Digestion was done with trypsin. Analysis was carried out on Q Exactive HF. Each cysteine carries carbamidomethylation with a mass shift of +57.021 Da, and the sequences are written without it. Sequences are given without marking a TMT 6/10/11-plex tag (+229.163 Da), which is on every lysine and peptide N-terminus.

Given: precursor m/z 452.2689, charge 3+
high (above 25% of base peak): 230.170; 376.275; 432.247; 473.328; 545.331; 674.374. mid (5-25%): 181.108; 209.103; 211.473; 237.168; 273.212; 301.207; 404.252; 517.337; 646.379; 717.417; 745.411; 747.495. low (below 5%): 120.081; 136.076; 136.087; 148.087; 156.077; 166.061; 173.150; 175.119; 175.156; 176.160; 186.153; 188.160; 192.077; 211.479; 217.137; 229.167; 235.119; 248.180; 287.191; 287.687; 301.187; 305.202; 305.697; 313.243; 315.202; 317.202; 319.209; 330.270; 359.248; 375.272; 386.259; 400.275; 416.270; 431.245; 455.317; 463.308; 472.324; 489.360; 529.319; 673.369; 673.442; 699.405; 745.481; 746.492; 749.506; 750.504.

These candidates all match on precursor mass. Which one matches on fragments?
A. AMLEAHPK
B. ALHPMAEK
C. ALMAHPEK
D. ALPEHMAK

Best fit: A
Count the b and y ions that match: 9 for A, 2 for B, 3 for C and 2 for D.

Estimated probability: 99%
Fragment annotation: 181.108 [int(AH-CO)] | 209.103 [int(AH)] | 230.170 [whole tag] | 235.119 [int(HP)] | 237.168 [y2²⁺] | 273.212 [a1] | 301.207 [b1] | 305.697 [y3²⁺] | 359.248 [y1-NH3] | 376.275 [y1] | 404.252 [a2] | 432.247 [b2] | 455.317 [y2-H2O] | 473.328 [y2] | 517.337 [a3] | 545.331 [b3] | 646.379 [a4] | 674.374 [b4] | 717.417 [a5] | 745.411 [b5]